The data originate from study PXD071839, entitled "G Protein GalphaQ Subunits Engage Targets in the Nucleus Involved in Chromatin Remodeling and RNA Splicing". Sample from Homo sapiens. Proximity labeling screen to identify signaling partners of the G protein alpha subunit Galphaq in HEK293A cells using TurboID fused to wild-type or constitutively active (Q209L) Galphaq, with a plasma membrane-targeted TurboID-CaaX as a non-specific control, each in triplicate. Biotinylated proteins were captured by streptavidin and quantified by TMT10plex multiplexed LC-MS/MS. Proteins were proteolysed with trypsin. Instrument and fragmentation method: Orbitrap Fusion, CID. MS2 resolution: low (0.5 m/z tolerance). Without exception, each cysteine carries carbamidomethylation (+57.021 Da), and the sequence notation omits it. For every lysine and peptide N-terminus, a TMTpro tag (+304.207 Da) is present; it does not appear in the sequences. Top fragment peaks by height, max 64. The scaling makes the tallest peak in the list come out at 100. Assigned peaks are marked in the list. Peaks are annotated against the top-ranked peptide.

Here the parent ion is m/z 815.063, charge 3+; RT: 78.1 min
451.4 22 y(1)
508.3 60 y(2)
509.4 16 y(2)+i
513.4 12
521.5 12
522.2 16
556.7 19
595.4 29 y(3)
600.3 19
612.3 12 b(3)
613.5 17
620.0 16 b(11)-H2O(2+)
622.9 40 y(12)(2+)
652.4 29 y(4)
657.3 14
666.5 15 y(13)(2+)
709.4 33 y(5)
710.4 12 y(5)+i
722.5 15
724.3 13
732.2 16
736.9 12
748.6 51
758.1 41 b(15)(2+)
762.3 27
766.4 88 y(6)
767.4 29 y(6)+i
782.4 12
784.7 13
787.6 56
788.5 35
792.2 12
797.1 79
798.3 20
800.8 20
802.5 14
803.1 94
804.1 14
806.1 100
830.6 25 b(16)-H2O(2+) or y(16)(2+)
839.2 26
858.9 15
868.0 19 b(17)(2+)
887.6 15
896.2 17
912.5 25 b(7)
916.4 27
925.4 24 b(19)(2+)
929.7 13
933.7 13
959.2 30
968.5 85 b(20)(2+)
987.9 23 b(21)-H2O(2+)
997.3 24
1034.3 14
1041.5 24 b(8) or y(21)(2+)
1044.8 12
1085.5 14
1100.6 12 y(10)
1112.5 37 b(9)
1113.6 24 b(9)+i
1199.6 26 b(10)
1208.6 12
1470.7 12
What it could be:
* GSYGGGEEASGSGGGYGGGSGK [99%]
Explained intensity: 45%; Bond coverage: 12 of 21; Precursor neutral mass: 2442.167 Da; Peptide ends: one end was not made by the enzyme